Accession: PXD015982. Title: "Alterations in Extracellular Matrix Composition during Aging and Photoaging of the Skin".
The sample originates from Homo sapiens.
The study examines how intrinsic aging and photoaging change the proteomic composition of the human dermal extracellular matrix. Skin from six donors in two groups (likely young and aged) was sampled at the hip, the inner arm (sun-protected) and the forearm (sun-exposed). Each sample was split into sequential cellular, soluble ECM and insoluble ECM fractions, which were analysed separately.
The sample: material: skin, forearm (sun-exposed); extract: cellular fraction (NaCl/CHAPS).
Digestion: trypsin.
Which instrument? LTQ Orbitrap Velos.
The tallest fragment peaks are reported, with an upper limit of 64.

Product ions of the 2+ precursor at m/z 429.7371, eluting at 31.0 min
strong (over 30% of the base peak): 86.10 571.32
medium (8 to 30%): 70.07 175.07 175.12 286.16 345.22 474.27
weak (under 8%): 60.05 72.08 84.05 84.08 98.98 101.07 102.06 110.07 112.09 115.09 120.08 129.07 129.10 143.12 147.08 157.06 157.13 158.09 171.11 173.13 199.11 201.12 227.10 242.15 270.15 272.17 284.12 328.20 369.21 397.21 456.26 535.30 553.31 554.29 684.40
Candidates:
* SSLPEGIR | 0.85
* LSSPTTPR | 0.10
Matched intensity: 88%; Bonds covered: 5 of 7; Residues the ladder does not order: G6-I7
Interpreted peaks, assuming the first:
y_1 +R 175.12
y_3 +GI 345.22
y_4 +E 474.27
y_5 +P 571.32
y_5++ 286.16
y_6 +L 684.40
b_2 +SS 175.07
y_1-NH3 158.09
y_3-NH3 328.20
y_4-H2O 456.26
y_5-H2O 553.31
y_5-NH3 554.29
b_2-H2O 157.06
b_3-H2O 270.15
a_1 60.05
a_2 147.08
int. GI-CO 143.12
int. GI 171.11
int. SL-CO 173.13
int. PE-CO 199.11
int. SL 201.12
int. PE 227.10
int. PEG 284.12
int. LPEG 397.21
imm(P) 70.07
imm(E-H2O) 84.05
imm(L/I) 86.10
imm(E) 102.06
imm(R-NH3) 112.09